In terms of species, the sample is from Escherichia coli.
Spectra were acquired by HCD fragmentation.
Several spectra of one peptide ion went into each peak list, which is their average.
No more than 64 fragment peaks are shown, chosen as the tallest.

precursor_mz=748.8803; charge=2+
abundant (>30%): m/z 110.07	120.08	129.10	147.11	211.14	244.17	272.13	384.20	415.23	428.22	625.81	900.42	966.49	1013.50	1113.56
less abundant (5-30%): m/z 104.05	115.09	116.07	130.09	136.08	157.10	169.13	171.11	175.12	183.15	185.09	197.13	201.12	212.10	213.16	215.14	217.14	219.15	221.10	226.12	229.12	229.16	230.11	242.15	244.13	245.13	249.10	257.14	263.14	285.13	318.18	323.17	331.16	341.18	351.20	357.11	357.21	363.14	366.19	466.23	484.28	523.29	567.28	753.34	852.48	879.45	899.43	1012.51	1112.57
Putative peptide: FVHFSAIQTN[+0.9840]GFK, probability 0.99
Intensity explained: 33%
Taxon: Escherichia coli
Order taken from the database: F1-V2, A6-Q8, G11-F12
Peak labels: 147.11 [y1], 351.20 [y3], 466.23 [y4], 567.28 [y5], 879.45 [y8], 966.49 [y9], 1113.56 [y10], 625.81 [y11(2+)], 384.20 [b3], 129.10 [y1-H2O], 130.09 [y1-NH3], 366.19 [b3-H2O], 219.15 [a2], 110.07 [imm H], 120.08 [imm F]